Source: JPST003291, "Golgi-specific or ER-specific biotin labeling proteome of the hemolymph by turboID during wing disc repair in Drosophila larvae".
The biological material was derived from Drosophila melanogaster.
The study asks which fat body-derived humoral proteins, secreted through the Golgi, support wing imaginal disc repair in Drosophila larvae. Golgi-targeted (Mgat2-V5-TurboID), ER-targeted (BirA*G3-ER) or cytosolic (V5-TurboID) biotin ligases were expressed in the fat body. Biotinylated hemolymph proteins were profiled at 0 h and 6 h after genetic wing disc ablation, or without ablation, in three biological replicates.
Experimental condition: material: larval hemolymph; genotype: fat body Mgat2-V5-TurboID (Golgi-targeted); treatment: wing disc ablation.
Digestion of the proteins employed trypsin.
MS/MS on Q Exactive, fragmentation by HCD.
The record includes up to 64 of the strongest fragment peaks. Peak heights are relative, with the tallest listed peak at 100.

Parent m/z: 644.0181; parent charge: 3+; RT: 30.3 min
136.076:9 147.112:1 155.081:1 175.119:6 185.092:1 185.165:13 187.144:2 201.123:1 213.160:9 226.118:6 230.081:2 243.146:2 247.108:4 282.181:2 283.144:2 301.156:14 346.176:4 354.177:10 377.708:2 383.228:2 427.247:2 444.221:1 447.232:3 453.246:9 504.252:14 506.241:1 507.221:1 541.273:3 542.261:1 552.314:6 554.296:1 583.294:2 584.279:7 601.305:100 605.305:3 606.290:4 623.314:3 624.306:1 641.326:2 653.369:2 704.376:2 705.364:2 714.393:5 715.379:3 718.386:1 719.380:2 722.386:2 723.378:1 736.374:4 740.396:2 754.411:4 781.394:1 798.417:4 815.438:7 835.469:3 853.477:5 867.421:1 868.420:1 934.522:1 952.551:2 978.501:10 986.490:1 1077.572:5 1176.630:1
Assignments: {"y1 +R": 175.12, "y4 +GSQ": 447.23, "y5 +G": 504.25, "y6 +P": 601.31, "y6++": 301.16, "y7 +I": 714.39, "y8 +T": 815.44, "y9 +Y": 978.50, "y10 +V": 1077.57, "y11 +V": 1176.63, "b2 +IV": 213.16, "b7": 754.41, "b8 +V": 853.48, "b9 +V": 952.55, "y6-H2O": 583.29, "y6-NH3": 584.28, "y8-NH3": 798.42, "b3-H2O": 282.18, "b4-H2O": 383.23, "b8-H2O": 835.47, "a2": 185.17, "int PG": 155.08, "int PQ": 226.12, "int PQQ": 354.18, "int PQQV": 453.25, "int PQQVV": 552.31, "int PQQVVY": 715.38, "imm(Y)": 136.08}
Putative IDs:
  IVSTPQQVVYTIPGGSQR: 0.99
Mods: none; Calculated monoisotopic mass: 1929.0320 Da; Source protein: Fondue, isoform B (fon, Q9VIX7); Protein positions: 240-257; Order taken from the database: I1-V2, S3-Q7, G15-Q17